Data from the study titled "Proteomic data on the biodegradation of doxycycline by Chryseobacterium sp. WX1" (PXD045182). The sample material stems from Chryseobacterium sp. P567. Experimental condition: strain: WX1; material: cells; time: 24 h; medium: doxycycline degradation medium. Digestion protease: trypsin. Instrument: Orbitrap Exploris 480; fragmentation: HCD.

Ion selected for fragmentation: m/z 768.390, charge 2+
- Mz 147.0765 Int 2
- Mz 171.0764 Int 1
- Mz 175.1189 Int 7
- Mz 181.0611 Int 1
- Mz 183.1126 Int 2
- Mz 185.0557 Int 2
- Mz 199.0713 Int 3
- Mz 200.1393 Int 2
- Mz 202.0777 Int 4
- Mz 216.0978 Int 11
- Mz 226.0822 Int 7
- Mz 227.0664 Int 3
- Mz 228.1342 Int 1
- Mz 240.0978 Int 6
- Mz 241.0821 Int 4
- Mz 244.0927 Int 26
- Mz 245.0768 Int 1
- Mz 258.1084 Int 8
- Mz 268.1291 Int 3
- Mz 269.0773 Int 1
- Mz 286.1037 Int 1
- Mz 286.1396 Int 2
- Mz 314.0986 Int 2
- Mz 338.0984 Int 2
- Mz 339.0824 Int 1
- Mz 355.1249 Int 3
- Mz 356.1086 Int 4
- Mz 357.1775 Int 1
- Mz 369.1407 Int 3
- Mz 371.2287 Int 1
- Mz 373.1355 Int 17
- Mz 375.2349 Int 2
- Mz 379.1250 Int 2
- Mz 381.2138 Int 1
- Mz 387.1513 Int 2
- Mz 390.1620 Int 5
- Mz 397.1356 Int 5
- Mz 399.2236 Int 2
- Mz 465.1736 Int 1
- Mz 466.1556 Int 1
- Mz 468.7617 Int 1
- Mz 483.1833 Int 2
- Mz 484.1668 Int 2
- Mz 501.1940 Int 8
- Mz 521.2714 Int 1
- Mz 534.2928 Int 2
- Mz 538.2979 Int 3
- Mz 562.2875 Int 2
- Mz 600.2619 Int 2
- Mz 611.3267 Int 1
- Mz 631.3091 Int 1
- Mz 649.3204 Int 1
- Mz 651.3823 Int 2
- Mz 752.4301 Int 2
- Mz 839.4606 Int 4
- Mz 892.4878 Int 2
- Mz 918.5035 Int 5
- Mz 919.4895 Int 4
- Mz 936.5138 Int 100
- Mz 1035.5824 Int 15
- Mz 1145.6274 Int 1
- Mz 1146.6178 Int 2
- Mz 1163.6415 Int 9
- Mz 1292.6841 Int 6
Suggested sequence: NEEQVPSTLYSIR (confidence 0.99)
Formula: C66H106N18O24
Matched intensity: 85%
Bonds covered: 10 of 12
Order taken from the database: N1-E2, S11-I12
Annotation:
175.1189 → y1
200.1393 → QV-CO internal
216.0978 → a2
226.0822 → b2-H2O
227.0664 → b2-NH3
228.1342 → QV internal
240.0978 → EQ-H2O internal
244.0927 → b2
258.1084 → EQ internal
268.1291 → PST-H2O internal
286.1396 → PST internal
355.1249 → b3-H2O
356.1086 → b3-NH3
357.1775 → EQV internal
369.1407 → EEQ-H2O internal
373.1355 → b3
375.2349 → y3
387.1513 → EEQ internal
399.2236 → PSTL internal
468.7617 → y8 2+
483.1833 → b4-H2O
484.1668 → b4-NH3
501.1940 → b4
521.2714 → y4-NH3
538.2979 → y4
562.2875 → PSTLY internal
600.2619 → b5
649.3204 → PSTLYS internal
651.3823 → y5
752.4301 → y6
839.4606 → y7
918.5035 → y8-H2O
919.4895 → y8-NH3
936.5138 → y8
1035.5824 → y9
1145.6274 → y10-H2O
1146.6178 → y10-NH3
1163.6415 → y10
1292.6841 → y11